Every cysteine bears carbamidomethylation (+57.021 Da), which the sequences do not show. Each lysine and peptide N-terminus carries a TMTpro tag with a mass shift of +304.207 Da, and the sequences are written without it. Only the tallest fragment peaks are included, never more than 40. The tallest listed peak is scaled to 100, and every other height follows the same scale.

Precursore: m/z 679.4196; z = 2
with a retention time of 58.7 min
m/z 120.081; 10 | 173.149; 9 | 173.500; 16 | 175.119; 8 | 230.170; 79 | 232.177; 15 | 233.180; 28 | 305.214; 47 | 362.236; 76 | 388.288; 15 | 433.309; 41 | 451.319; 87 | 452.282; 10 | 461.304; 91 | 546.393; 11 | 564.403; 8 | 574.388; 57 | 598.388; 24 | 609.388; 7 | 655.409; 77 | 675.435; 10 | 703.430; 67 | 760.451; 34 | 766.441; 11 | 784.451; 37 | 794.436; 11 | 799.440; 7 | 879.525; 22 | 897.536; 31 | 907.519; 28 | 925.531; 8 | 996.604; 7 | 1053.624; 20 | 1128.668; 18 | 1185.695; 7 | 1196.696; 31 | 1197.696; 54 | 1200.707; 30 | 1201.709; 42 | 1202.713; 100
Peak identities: y1 451.319, y2 598.388, y3 655.409, y4 784.451, y5 897.536, y6 996.604, b1 362.236, b2 461.304, b3 574.388, b4 703.430, b5 760.451, b6 907.519, y4-H2O 766.441, y5-H2O 879.525, a2 433.309, a3 546.393, a4 675.435, immonium F 120.081, whole tag 305.214
ID: GVLEGFK
Reliability: confident, 99%
PTMs: only the fixed ones; Formula: C51[13C]14H106N10[15N]4O16; Bond coverage: 6 of 6; Organism: Rattus norvegicus; Stretches of unproven order: none

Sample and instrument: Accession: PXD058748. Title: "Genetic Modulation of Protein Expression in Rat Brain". The material is from Rattus norvegicus. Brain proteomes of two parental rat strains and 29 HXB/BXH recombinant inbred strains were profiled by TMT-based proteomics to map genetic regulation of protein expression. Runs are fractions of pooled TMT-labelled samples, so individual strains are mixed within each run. Experimental condition: material: whole brain. The protein sample was treated with trypsin for digestion. How were the spectra acquired? On Orbitrap Fusion, using HCD.